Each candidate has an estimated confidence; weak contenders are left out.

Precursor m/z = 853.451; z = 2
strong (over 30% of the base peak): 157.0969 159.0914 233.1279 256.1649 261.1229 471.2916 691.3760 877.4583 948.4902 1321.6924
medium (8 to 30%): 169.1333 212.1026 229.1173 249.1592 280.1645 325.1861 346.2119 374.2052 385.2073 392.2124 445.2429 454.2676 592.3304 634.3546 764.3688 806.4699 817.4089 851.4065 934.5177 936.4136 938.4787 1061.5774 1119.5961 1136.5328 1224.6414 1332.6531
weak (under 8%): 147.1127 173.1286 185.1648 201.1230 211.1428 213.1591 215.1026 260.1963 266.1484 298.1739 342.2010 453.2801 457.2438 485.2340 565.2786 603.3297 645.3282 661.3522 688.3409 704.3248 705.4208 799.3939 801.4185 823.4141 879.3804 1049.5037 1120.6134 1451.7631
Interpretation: (carb)-IVEPYIAWGYPNLK
P(correct): 0.90
Calculated mass: 1704.8875 Da | Matched intensity: 71% | Bonds covered: 13 of 13 | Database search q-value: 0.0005 | Neutral mass: 1704.887 Da | Residues whose order the peaks leave open: none
Peaks accounted for: 147.1127 is y1; 157.0969 is b1; 159.0914 is imm(W); 201.1230 is VE-CO internal; 212.1026 is PN internal; 229.1173 is VE internal; 233.1279 is PY-CO internal; 256.1649 is b2; 260.1963 is y2; 261.1229 is PY internal; 325.1861 is PNL internal; 374.2052 is PYI internal; 385.2073 is b3; 445.2429 is PYIA internal; 453.2801 is y4-H2O; 454.2676 is y4-NH3; 471.2916 is y4; 634.3546 is y5; 645.3282 is b5; 661.3522 is y11++; 688.3409 is PYIAWG internal; 691.3760 is y6; 877.4583 is y7; 948.4902 is y8; 1061.5774 is y9; 1224.6414 is y10; 1321.6924 is y11; 1332.6531 is b11

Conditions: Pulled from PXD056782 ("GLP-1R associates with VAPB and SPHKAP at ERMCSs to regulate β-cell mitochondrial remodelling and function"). organism=Rattus norvegicus. Sample details: material: beta cell line (insulinoma cells); extract: anti-FLAG co-immunoprecipitate, on-bead tryptic digest. Peptides were produced with trypsin as the protease. MS2 spectra: HCD, acquired on Q Exactive.